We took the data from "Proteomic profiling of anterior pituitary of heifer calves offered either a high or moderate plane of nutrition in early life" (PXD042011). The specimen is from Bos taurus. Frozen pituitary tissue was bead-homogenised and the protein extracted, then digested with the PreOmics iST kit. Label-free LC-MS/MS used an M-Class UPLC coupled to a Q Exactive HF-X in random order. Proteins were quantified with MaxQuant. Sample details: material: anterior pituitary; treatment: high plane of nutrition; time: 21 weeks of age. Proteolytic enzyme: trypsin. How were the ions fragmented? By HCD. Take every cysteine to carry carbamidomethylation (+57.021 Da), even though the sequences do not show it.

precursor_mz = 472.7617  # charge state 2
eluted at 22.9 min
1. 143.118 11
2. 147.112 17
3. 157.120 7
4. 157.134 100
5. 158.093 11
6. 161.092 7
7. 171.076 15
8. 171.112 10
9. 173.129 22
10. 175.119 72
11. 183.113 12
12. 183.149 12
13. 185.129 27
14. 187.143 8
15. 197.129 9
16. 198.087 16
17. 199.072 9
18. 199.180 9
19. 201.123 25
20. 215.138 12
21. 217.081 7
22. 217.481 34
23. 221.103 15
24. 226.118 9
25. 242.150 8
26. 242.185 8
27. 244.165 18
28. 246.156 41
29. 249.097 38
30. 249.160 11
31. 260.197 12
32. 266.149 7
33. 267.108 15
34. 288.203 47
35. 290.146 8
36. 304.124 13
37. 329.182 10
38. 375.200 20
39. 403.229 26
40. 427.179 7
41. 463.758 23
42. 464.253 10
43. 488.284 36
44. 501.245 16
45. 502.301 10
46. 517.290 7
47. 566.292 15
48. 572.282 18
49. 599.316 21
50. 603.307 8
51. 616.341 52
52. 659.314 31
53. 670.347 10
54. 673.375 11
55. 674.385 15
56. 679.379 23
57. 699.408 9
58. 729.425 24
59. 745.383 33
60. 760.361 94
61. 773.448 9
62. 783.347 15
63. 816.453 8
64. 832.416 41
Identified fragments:
- y(1)-NH3, 158.093
- y(1), 175.119
- b(2)-H2O, 198.087
- b(2)-NH3, 199.072
- y(2), 246.156
- b(3), 329.182
- y(3), 375.200
- prec-H2O^2+, 463.758
- prec-NH3^2+, 464.253
- y(4), 488.284
- y(5)-NH3, 599.316
- y(5), 616.341
- y(6), 729.425
- y(7), 816.453
Rank 1: QSLQLEAR (very high)
Mods: none; Elemental formula: C39H69N13O14; Error: +0.2 ppm; Share of listed intensity explained: 27%; Backbone bonds with an ion: 7 of 7; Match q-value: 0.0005; From protein: Periplakin (PPL, F1N2K8); Precursor neutral mass: 943.509 Da